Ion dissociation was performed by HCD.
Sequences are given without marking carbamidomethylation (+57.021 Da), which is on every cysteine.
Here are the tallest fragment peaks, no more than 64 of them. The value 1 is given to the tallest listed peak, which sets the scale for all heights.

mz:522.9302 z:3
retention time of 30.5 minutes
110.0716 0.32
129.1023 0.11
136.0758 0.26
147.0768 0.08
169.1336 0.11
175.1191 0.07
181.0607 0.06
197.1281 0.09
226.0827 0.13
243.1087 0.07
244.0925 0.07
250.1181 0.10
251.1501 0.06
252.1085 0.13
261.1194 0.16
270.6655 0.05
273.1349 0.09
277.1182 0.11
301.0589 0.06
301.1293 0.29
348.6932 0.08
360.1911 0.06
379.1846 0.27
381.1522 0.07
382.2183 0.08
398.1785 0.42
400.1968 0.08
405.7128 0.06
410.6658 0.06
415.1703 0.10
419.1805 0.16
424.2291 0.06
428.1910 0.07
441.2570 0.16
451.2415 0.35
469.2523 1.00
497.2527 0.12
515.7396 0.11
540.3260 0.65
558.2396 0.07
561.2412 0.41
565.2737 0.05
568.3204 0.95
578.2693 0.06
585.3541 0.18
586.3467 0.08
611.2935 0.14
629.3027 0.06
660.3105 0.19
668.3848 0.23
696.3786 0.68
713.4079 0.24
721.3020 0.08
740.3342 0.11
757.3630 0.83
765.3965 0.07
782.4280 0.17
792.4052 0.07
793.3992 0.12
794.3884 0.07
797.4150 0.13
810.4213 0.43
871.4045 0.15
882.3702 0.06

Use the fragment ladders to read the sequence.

The precursor ion at m/z 522.9302 carries charge 3+, so its neutral mass is 1565.769 Da.

y-ion series, C-terminus onward, starting at 19.018 (water plus a proton):
y1 147.0768: +128.0590 = Q
y2 261.1194: +114.0426 = N
y3 398.1785: +137.0591 = H
y4 561.2412: +163.0627 = Y
y5 660.3105: +99.0693 = V
y6 757.3630: +97.0525 = P
y7 871.4045: +114.0415 = N
Last y ion to MH+: 695.37 = a stretch that the mass alone does not identify

Reading the b ions from the N-terminus, with a proton (1.007) as the start:
b? 382.2183: +381.2110 = a stretch that the mass alone does not identify
b? 469.2523: +87.0340 = S
b? 568.3204: +99.0681 = V
b? 696.3786: +128.0582 = Q
b? 810.4213: +114.0427 = N

From these steps alone: <gap 381.2110>SVQNPVYHNQ.

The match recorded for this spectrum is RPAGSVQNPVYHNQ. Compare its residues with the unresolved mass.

381.2110 Da is RPAG, whose residues add up to 381.212.
Peptide mass: 1565.770 Da (calculated).

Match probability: 99%
Peaks accounted for:
y(1) 147.0768
y(2) 261.1194
y(3) 398.1785
y(4) 561.2412
y(5) 660.3105
y(6) 757.3630
y(6)²⁺ 379.1846
y(7) 871.4045
b(4) 382.2183
b(5) 469.2523
b(6) 568.3204
b(7) 696.3786
b(7)²⁺ 348.6932
b(8) 810.4213
b(8)²⁺ 405.7128
y(2)-H2O 243.1087
y(2)-NH3 244.0925
y(3)-NH3 381.1522
y(6)-NH3 740.3342
b(5)-H2O 451.2415
b(8)-H2O 792.4052
b(8)-NH3 793.3992
a(5) 441.2570
a(6) 540.3260
a(7) 668.3848
a(8) 782.4280
PV-CO internal 169.1336
PV internal 197.1281
HN internal 252.1085
YH-CO internal 273.1349
YH internal 301.1293
PVY internal 360.1911
VYH internal 400.1968
YHN internal 415.1703
PVYH internal 497.2527
PVYHN internal 611.2935
imm. H 110.0716
imm. Y 136.0758